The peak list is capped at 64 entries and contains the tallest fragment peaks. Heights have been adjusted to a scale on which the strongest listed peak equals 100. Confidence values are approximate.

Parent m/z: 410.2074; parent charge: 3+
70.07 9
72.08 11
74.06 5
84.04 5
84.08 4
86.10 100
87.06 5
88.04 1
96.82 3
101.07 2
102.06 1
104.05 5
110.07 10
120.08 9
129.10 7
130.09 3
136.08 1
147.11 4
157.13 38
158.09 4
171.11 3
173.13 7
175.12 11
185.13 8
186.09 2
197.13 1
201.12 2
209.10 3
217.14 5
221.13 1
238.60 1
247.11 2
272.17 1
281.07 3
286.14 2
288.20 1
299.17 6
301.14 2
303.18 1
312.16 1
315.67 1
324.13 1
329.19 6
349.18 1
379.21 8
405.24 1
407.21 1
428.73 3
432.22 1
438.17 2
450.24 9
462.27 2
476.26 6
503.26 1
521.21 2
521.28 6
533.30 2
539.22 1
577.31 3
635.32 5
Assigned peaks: 70.07 imm. P; 74.06 imm. T; 86.10 imm. L/I; 87.06 imm. N; 88.04 imm. D; 110.07 imm. H; 120.08 imm. F; 158.09 y(1)-NH3+; 175.12 y(1)+; 209.10 b(2)+; 272.17 y(2)+; 312.16 y(3)-NH3+; 324.13 b(3)+; 329.19 y(3)+; 438.17 b(4)+; 476.26 y(4)+; 521.21 b(5)-H2O+; 539.22 b(5)+; 577.31 y(5)+
Peptide: HADNTLTFGPR (confidence 0.99)
PTMs: none
Elemental formula: C53H81N17O17
Theoretical neutral mass: 1227.5996 Da
From protein: Large ribosomal subunit protein uL6 (rplF, P0AG57)
Residues the ladder does not order: H1-A2
Probably co-isolated: ALNAAGFR/2 at m/z 410.23, with 185.13 b(2)+; 299.17 b(3)+; 379.21 y(3)+; 450.24 y(4)+; 521.28 y(5)+; 635.32 y(6)+

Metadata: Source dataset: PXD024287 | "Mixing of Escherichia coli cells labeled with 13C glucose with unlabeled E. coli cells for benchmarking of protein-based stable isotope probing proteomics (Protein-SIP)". Sample species: Escherichia coli. Experimental condition: strain: K-12; material: cell pellet; medium: M9 minimal medium with glucose. Digestion: trypsin. Fragment spectra were generated by HCD and measured on Q Exactive Plus.